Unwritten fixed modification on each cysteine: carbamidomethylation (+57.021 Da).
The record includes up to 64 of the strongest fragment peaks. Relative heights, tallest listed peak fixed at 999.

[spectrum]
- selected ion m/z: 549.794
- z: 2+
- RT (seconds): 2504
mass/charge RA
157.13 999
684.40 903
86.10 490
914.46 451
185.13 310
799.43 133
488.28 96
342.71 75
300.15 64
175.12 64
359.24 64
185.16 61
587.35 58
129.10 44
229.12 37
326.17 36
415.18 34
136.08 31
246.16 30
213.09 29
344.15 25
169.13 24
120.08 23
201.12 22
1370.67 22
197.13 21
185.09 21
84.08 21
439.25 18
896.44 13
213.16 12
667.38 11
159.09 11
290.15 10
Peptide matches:
1. AIDDPVELAR [99%]
Modifications: none
Molecular formula: C47H79N13O17
Calculated monoisotopic mass: 1097.5717 Da
Explained intensity: 94%
Cleavages seen: 8 of 9
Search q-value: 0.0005
Source protein: Nucleoporin-interacting protein NIC96 (SMACR_02409, A0A8S8ZKL7)
Residues: 997-1006
Species: Sordaria macrospora
Precursor neutral mass: 1097.573 Da
Peak annotations: {"imm L/I": 86.10, "a2": 157.13, "internal-PV-CO": 169.13, "y1": 175.12, "internal-DP-CO": 185.09, "b2": 185.13, "internal-PV": 197.13, "internal-ID-CO": 201.12, "internal-DP": 213.09, "internal-ID": 229.12, "y2": 246.16, "b3": 300.15, "internal-PVE": 326.17, "y6++": 342.71, "internal-IDD": 344.15, "y3": 359.24, "b4": 415.18, "internal-PVEL": 439.25, "y4": 488.28, "y5": 587.35, "y6-NH3": 667.38, "y6": 684.40, "y7": 799.43, "y8-H2O": 896.44, "y8": 914.46}

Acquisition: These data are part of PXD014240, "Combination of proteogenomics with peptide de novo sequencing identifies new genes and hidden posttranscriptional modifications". Sample: Sordaria macrospora. Experimental condition: strain: R19027 (wild type); genotype: wild type; genome: PRJNA391581; material: mycelium; time: 7 days; medium: BMM liquid medium; method: trypsin digestion, pH 8. The protease here was trypsin.